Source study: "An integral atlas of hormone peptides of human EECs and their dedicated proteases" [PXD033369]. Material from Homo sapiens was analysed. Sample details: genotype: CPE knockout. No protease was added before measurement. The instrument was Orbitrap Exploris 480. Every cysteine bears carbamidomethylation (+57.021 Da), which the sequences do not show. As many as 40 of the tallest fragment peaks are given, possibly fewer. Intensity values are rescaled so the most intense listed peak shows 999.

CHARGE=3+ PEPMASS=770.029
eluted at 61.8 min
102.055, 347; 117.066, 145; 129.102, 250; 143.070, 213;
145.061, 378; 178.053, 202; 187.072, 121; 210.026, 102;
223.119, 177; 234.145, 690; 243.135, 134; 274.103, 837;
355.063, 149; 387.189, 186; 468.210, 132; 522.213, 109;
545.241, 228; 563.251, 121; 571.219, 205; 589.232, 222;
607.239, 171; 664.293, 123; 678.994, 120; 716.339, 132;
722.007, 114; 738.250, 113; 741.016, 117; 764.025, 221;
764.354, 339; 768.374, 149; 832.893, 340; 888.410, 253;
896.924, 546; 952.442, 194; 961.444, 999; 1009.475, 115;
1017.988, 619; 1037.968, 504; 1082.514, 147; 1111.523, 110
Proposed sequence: SGELEQEEERLSKEWEDSK [0.90]
PTMs: none | Chemical formula: C96H150N26O40 | Monoisotopic mass: 2307.0503 Da | Matched intensity: 77% | Backbone bonds with an ion: 9 of 18 | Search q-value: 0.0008 | Source protein: Chromogranin-A (CHGA, P10645) | Species: Homo sapiens | Measured neutral mass: 2307.065 Da | Stretches of unproven order: E8-E14, W15-D17, S18-K19
Peaks accounted for:
102.055, 347 = Imm-E; 117.066, 145 = a(2)+; 129.102, 250 = y(1)-H2O+; 143.070, 213 = unassigned;
145.061, 378 = b(2)+; 178.053, 202 = unassigned; 187.072, 121 = int. GE; 210.026, 102 = unassigned;
223.119, 177 = unassigned; 234.145, 690 = y(2)+; 243.135, 134 = int. EL; 274.103, 837 = b(3)+;
355.063, 149 = unassigned; 387.189, 186 = b(4)+; 468.210, 132 = unassigned; 522.213, 109 = unassigned;
545.241, 228 = unassigned; 563.251, 121 = unassigned; 571.219, 205 = unassigned; 589.232, 222 = unassigned;
607.239, 171 = unassigned; 664.293, 123 = y(5)+; 678.994, 120 = y(16)+++; 716.339, 132 = unassigned;
722.007, 114 = y(17)+++; 738.250, 113 = unassigned; 741.016, 117 = y(18)+++; 764.025, 221 = precursor-H2O+++;
764.354, 339 = precursor-NH3+++; 768.374, 149 = y(12)++; 832.893, 340 = y(13)++; 888.410, 253 = y(14)-NH3++;
896.924, 546 = y(14)++; 952.442, 194 = y(15)-H2O++; 961.444, 999 = y(15)++; 1009.475, 115 = y(16)-NH3++;
1017.988, 619 = y(16)++; 1037.968, 504 = b(17)++; 1082.514, 147 = y(17)++; 1111.523, 110 = unassigned